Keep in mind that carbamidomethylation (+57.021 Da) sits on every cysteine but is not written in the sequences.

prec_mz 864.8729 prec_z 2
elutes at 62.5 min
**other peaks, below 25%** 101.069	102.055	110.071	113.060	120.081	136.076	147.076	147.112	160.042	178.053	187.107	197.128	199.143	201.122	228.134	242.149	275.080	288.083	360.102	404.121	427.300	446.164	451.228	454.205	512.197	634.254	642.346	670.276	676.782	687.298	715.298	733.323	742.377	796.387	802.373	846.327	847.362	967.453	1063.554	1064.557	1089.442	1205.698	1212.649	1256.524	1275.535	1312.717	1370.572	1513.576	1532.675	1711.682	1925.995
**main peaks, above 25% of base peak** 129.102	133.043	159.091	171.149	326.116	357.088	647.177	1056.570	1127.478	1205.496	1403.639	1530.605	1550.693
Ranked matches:
#1 VVCNECGNRWKFC | 0.99
Modified residues: only the fixed ones
Error: -1.0 ppm
Explained intensity: 46%
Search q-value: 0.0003
Stretches of unproven order: G7-N8
Peaks accounted for:
102.055,imm E
120.081,imm F
133.043,imm C(cam)
159.091,imm W
171.149,a2+
199.143,b2+
275.080,internal CN
326.116,y2+
404.121,internal CNE
454.205,y3+
676.782,y10-H2O++
796.387,y5+
967.453,y7+
1089.442,b9+
1127.478,y8+
1256.524,y9+
1275.535,b10+
1370.572,y10+
1403.639,b11+
1513.576,y11-NH3+
1530.605,y11+
1532.675,b12-H2O+
1550.693,b12+

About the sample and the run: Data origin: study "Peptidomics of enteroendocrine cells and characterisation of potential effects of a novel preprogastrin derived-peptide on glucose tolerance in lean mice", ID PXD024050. The sample was obtained from Mus musculus. Peptides analyzed as is, no protease digest. Recorded on Q Exactive.